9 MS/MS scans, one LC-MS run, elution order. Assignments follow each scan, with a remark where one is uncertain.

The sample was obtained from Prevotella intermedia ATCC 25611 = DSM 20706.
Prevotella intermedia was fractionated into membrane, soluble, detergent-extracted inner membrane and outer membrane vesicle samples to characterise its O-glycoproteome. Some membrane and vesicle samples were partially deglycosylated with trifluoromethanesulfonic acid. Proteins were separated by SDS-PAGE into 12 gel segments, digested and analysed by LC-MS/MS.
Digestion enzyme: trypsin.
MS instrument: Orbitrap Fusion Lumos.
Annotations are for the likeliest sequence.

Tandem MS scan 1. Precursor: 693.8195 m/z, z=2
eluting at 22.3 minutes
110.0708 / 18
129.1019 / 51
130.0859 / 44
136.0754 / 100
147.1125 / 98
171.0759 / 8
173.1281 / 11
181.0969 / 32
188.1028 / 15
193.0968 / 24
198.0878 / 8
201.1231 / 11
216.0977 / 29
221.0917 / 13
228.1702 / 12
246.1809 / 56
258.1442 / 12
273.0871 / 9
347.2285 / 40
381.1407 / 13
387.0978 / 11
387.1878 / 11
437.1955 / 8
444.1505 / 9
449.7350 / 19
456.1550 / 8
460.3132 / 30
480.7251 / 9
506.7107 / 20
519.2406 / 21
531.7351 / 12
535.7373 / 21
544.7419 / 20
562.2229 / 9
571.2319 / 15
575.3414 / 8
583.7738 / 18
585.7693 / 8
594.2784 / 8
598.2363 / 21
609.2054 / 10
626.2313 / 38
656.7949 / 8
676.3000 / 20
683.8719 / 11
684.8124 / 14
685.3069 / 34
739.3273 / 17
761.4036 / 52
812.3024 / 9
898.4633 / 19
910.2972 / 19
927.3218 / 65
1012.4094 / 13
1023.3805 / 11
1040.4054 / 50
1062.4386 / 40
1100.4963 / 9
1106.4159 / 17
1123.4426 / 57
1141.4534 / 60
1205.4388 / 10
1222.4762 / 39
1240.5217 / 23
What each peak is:
- imm(H), 110.0708
- y1-18, 129.1019
- y1-17, 130.0859
- imm(Y), 136.0754
- y1, 147.1125
- int TV-28, 173.1281
- a2, 193.0968
- int TV, 201.1231
- b2, 221.0917
- y2-18, 228.1702
- y2, 246.1809
- y3, 347.2285
- y8^2+, 449.7350
- y4, 460.3132
- b11-18^2+, 562.2229
- b11^2+, 571.2319
- y5, 575.3414
- y11^2+, 583.7738
- a6, 598.2363
- b6-17, 609.2054
- b6, 626.2313
- y12-17^2+, 656.7949
- p-18^2+, 684.8124
- p-17^2+, 685.3069
- y7, 761.4036
- b8, 812.3024
- y8, 898.4633
- b9-17, 910.2972
- b9, 927.3218
- a10, 1012.4094
- b10-17, 1023.3805
- b10, 1040.4054
- b11-18, 1123.4426
- b11, 1141.4534
- b12, 1240.5217
Candidates:
1) GYD[Dehydrated]GNHGEDITVK (confidence 85%)
Modified residues: dehydration on D3; Observed mass: 1385.624 Da; Stretches of unproven order: G1-Y2, D3-N5, G7-E8

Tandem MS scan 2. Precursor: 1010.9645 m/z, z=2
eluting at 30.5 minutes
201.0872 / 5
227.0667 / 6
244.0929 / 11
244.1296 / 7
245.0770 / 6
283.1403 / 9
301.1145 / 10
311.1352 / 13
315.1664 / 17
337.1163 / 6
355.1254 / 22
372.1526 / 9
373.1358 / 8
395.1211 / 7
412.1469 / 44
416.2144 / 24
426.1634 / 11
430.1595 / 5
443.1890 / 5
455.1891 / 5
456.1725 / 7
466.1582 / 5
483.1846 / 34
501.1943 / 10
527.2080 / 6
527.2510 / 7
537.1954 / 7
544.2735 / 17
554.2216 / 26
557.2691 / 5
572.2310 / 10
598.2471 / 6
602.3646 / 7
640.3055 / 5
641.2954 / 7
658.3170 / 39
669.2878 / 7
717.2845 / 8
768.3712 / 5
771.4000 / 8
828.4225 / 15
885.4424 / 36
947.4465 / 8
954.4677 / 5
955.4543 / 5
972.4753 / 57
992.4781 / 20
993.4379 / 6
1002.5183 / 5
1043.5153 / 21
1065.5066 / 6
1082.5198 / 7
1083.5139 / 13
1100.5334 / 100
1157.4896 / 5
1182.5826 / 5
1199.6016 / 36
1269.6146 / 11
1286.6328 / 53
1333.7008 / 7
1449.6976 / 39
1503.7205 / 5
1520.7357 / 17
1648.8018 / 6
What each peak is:
- b2-18, 227.0667
- int DQ, 244.0929
- y2, 244.1296
- b2, 245.0770
- int DQG, 301.1145
- y3, 315.1664
- b3-18, 355.1254
- int DQGA, 372.1526
- b3, 373.1358
- b4-18, 412.1469
- y4, 416.2144
- b4, 430.1595
- b5-18, 483.1846
- b5, 501.1943
- y5-17, 527.2510
- y5, 544.2735
- b6-18, 554.2216
- b6, 572.2310
- y6-18, 640.3055
- y6-17, 641.2954
- y6, 658.3170
- b7-18, 717.2845
- y7, 771.4000
- y8, 828.4225
- y9, 885.4424
- y10-18, 954.4677
- y10-17, 955.4543
- y10, 972.4753
- y11, 1043.5153
- y12-18, 1082.5198
- y12-17, 1083.5139
- y12, 1100.5334
- y13-17, 1182.5826
- y13, 1199.6016
- y14-17, 1269.6146
- y14, 1286.6328
- y15, 1449.6976
- y16-17, 1503.7205
- y16, 1520.7357
- y18, 1648.8018
Candidates:
1) EDQGAAYSVGASGGLNQTAD[Dehydrated]K (confidence 90%)
Modified residues: dehydration on D20; Observed mass: 2019.914 Da; Stretches of unproven order: E1-D2, D20-K21

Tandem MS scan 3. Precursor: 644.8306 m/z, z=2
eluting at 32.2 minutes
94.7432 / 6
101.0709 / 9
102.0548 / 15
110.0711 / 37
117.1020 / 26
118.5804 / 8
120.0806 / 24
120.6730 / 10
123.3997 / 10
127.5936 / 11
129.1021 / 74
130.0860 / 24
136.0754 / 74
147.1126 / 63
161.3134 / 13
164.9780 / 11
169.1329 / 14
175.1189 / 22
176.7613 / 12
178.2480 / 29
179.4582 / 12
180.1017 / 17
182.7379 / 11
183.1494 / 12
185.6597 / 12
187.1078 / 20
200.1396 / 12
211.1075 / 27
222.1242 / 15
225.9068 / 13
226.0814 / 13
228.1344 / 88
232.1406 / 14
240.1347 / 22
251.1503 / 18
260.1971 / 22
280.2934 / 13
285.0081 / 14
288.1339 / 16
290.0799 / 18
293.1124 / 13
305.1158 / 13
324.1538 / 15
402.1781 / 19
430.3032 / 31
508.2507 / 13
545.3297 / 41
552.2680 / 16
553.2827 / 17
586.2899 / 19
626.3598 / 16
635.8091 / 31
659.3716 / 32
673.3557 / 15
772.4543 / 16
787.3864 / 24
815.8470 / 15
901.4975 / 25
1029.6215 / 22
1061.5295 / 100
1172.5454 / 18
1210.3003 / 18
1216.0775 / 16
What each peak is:
- imm(Q), 101.0709
- imm(E), 102.0548
- y1-18, 129.1021
- y1-17, 130.0860
- y1, 147.1126
- a2, 200.1396
- b2-17, 211.1075
- b2, 228.1344
- y2, 260.1971
- y4, 430.3032
- y5, 545.3297
- y10-18^2+, 586.2899
- y6, 659.3716
- y7, 772.4543
- y8, 901.4975
- y9, 1061.5295
Candidates:
1) VQC[Carbamidomethyl]ELNN[Deamidated]GILK (confidence 98%)
Modified residues: carbamidomethylation on C3 and deamidation on N7; Observed mass: 1287.647 Da; Stretches of unproven order: V1-Q2, G8-I9

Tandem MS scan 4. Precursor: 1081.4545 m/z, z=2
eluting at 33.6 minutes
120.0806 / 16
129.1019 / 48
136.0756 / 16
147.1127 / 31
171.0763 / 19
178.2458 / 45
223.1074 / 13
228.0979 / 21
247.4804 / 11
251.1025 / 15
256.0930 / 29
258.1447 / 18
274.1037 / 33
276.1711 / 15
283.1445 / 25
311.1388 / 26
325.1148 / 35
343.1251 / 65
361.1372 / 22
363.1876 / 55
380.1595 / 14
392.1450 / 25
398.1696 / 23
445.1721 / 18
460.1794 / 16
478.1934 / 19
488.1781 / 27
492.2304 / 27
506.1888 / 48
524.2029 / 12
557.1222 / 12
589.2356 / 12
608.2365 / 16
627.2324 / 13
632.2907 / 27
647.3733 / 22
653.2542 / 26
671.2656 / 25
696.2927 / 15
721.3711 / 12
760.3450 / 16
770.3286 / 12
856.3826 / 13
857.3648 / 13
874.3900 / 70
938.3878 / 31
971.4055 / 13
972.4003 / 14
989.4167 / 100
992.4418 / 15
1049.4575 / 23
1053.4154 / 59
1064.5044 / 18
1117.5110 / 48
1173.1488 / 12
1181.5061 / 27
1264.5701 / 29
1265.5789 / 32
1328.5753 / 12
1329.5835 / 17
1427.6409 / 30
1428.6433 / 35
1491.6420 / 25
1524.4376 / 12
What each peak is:
- imm(F), 120.0806
- y1-18, 129.1019
- imm(Y), 136.0756
- y1, 147.1127
- b3-18, 256.0930
- y2-18, 258.1447
- b3, 274.1037
- b4-18, 343.1251
- b4, 361.1372
- y3, 363.1876
- int SYF-18, 380.1595
- int SYF, 398.1696
- y4, 492.2304
- b5-18, 506.1888
- b5, 524.2029
- y6-64, 632.2907
- b6-18, 653.2542
- b6, 671.2656
- y6, 696.2927
- y7-64, 760.3450
- y8-64, 874.3900
- y8, 938.3878
- y9-64, 989.4167
- p-64^2+, 1049.4575
- y9, 1053.4154
- y10-64, 1117.5110
- y10, 1181.5061
- y11, 1328.5753
- y11 M+1, 1329.5835
- y12-64, 1427.6409
- y12-64 M+1, 1428.6433
- y12, 1491.6420
Candidates:
1) DGTSYFYFKN[Deamidated]NQGM[Oxidation]ESEK (confidence 95%)
Modified residues: deamidation on N10 and oxidation on M14; Observed mass: 2160.894 Da; Stretches of unproven order: D1-T3, N11-Q12, G13-M14, S16-E17

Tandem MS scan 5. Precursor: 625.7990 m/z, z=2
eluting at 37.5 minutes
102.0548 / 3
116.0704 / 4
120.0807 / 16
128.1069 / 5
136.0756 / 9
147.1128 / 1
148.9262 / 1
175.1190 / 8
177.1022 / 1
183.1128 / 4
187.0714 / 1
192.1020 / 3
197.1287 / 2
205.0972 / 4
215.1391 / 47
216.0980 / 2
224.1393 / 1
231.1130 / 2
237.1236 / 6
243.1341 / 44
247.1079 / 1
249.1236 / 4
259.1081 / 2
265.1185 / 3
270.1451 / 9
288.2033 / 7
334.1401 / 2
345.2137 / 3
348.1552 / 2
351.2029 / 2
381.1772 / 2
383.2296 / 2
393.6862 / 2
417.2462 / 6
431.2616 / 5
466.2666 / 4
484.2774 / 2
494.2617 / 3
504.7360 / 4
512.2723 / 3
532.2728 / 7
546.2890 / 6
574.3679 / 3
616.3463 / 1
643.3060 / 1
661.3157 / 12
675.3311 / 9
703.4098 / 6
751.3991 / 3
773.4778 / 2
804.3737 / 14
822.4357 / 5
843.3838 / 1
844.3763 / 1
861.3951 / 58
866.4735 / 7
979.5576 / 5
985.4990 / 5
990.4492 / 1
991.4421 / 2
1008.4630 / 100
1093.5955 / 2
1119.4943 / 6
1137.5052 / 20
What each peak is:
- imm(E), 102.0548
- imm(F), 120.0807
- y1, 175.1190
- int FG-28, 177.1022
- int FG, 205.0972
- a2, 215.1391
- b2, 243.1341
- y2, 288.2033
- int EFG, 334.1401
- int FGE[Methyl], 348.1552
- y6-18^2+, 393.6862
- y3, 417.2462
- y8^2+, 504.7360
- y4, 532.2728
- y5-18, 643.3060
- y5, 661.3157
- y6, 804.3737
- y7-18, 843.3838
- y7-17, 844.3763
- y7, 861.3951
- y8-18, 990.4492
- y8-17, 991.4421
- y8, 1008.4630
- y9-18, 1119.4943
- y9, 1137.5052
Candidates:
1) IEFGE[Methyl]EDELR (confidence 80%)
Observed mass: 1249.583 Da

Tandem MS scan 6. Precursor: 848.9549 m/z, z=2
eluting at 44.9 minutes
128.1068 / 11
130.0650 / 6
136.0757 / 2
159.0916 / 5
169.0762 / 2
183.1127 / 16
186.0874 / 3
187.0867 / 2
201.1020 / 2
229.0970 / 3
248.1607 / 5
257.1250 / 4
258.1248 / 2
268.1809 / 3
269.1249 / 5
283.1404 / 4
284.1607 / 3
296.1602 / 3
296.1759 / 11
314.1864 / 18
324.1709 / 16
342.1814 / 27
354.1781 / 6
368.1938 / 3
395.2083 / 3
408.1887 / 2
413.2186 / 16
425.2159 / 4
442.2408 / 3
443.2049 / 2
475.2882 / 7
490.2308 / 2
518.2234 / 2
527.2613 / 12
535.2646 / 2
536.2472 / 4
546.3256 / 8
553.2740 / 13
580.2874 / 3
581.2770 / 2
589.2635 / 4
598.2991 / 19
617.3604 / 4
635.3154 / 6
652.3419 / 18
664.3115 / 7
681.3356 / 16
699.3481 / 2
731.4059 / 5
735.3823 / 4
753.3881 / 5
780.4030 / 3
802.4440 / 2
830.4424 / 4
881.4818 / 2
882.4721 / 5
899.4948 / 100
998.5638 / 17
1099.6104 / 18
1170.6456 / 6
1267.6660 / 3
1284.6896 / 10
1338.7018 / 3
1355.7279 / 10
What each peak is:
- a1, 128.1068
- imm(W), 159.0916
- int AN, 186.0874
- y2, 248.1607
- int ANA, 257.1250
- int WA, 258.1248
- int PAN, 283.1404
- a2, 314.1864
- b2-18, 324.1709
- b2, 342.1814
- int PANA, 354.1781
- b3-18, 395.2083
- b3, 413.2186
- int PANAA, 425.2159
- int WANA, 443.2049
- y4, 475.2882
- b4, 527.2613
- y5, 546.3256
- int PANAAQ, 553.2740
- b5-18, 580.2874
- b5-17, 581.2770
- b5, 598.2991
- y6, 617.3604
- b6-18, 681.3356
- b6, 699.3481
- y7, 731.4059
- b7-18, 780.4030
- y8, 802.4440
- y9-18, 881.4818
- y9-17, 882.4721
- y9, 899.4948
- y10, 998.5638
- y11, 1099.6104
- y12, 1170.6456
- y13-17, 1267.6660
- y13, 1284.6896
- y14-17, 1338.7018
- y14, 1355.7279
Candidates:
1) [Acetyl]-LWANATVPANAAQVTK (confidence 80%)
Observed mass: 1695.895 Da

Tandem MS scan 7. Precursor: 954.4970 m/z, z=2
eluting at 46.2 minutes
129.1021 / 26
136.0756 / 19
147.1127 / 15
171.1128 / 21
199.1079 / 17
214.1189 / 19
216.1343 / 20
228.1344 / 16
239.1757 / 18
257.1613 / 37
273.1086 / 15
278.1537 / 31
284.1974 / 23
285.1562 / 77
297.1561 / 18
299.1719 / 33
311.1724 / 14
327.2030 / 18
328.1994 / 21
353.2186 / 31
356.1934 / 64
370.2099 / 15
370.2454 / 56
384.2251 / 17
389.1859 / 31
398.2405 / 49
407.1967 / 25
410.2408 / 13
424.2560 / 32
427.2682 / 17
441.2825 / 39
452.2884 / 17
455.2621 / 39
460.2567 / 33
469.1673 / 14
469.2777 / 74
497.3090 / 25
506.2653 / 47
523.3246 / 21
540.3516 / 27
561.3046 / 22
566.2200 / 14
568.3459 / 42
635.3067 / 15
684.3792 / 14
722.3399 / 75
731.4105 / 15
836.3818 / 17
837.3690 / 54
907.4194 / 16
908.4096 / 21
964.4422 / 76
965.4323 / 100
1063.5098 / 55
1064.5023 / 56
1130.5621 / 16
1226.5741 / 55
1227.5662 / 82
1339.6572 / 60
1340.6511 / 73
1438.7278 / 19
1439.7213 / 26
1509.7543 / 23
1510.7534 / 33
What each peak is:
- y1-18, 129.1021
- imm(Y), 136.0756
- y1, 147.1127
- int GGV, 214.1189
- int GVA, 228.1344
- y2, 278.1537
- int AVL, 284.1974
- int AGGV, 285.1562
- b4, 299.1719
- int GVAV, 327.2030
- a5, 370.2454
- y3-18, 389.1859
- b5, 398.2405
- y3, 407.1967
- a6, 441.2825
- b6, 469.2777
- y4, 506.2653
- a7, 540.3516
- b7, 568.3459
- y5, 635.3067
- y6, 722.3399
- y7, 836.3818
- y8, 907.4194
- y9, 964.4422
- y10, 1063.5098
- y11, 1226.5741
- y12, 1339.6572
- y12 M+1, 1340.6511
- y13, 1438.7278
- y13 M+1, 1439.7213
- y14, 1509.7543
- y14 M+1, 1510.7534
Candidates:
1) LAGGVAVLYVGANSEVEMK at M+1 (confidence 85%)
Modified residues: none; Observed mass: 1906.979 Da (M+1 peak); Stretches of unproven order: L1-G4

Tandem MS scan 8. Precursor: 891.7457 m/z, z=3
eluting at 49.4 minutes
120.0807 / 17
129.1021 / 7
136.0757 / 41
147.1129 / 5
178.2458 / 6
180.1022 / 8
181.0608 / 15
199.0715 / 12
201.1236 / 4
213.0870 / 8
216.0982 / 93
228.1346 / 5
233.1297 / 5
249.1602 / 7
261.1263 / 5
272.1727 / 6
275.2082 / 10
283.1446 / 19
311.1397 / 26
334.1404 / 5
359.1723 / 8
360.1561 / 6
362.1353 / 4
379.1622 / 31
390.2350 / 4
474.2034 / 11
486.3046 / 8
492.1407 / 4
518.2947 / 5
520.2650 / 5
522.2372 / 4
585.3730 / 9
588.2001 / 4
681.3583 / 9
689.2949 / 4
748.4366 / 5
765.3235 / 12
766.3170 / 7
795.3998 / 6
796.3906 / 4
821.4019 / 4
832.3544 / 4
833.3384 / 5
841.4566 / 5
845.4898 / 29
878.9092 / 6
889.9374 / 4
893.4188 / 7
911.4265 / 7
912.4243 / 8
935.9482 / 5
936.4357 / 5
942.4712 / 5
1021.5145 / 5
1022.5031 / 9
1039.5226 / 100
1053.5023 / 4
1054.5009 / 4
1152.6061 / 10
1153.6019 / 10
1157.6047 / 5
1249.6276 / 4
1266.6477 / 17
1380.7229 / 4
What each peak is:
- imm(F), 120.0807
- y1-18, 129.1021
- imm(Y), 136.0757
- y1, 147.1129
- b2-17, 199.0715
- b2, 216.0982
- int IN, 228.1346
- int M[Oxidation]I, 261.1263
- y2, 275.2082
- int YF-28, 283.1446
- int YF, 311.1397
- int PFN, 359.1723
- b3-17, 362.1353
- b3, 379.1622
- y3, 390.2350
- int YFY, 474.2034
- y4, 518.2947
- y8^2+, 520.2650
- int PFNY, 522.2372
- y5, 681.3583
- b5, 689.2949
- int PFNYQD, 765.3235
- y6, 795.3998
- y13^2+, 821.4019
- y14^2+, 878.9092
- y15^2+, 936.4357
- y7, 942.4712
- y8-18, 1021.5145
- y8-17, 1022.5031
- y8, 1039.5226
- y9, 1152.6061
- y9 M+1, 1153.6019
- y10-17, 1249.6276
- y10, 1266.6477
Candidates:
1) SQYFYIDN[Deamidated]DM[Oxidation]INIPFNYQDKK (confidence 95%)
Modified residues: deamidation on N8 and oxidation on M10; Observed mass: 2672.215 Da; Stretches of unproven order: S1-Q2, F4-Y5, D9-I11

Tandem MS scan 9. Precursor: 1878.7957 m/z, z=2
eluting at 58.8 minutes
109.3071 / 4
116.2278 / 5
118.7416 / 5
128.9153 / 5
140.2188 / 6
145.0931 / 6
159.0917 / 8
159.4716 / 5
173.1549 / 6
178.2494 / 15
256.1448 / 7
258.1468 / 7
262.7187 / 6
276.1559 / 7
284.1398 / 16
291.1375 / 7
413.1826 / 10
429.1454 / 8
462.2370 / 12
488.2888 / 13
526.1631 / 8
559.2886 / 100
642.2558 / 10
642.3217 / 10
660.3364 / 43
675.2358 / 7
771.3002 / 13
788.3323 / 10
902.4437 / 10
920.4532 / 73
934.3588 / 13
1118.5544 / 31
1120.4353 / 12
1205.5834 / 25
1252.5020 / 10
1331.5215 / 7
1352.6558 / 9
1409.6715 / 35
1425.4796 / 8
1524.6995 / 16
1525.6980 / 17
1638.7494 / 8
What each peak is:
- imm(W), 159.0917
- int PW-28, 256.1448
- y2-18, 258.1468
- y2, 276.1559
- int PW, 284.1398
- int PWE, 413.1826
- y3, 462.2370
- y4, 559.2886
- b6-17, 642.2558
- y5-18, 642.3217
- y5, 660.3364
- b7-17, 771.3002
- b7, 788.3323
- y7-18, 902.4437
- y7, 920.4532
- b8-17, 934.3588
- y9, 1118.5544
- b9-17, 1120.4353
- y10, 1205.5834
- b10, 1252.5020
- y11, 1352.6558
- y12, 1409.6715
- y13, 1524.6995
- y13 M+1, 1525.6980
- y14, 1638.7494
Candidates:
1) IDNQGMEYWDLMDGGEYTNN[Deamidated]GFSPTPYTPWEK (confidence 90%)
Modified residues: deamidation on N20; Observed mass: 3755.577 Da; Stretches of unproven order: I1-E7, Y8-D10, L11-T18, P24-T25, P26-Y27, E31-K32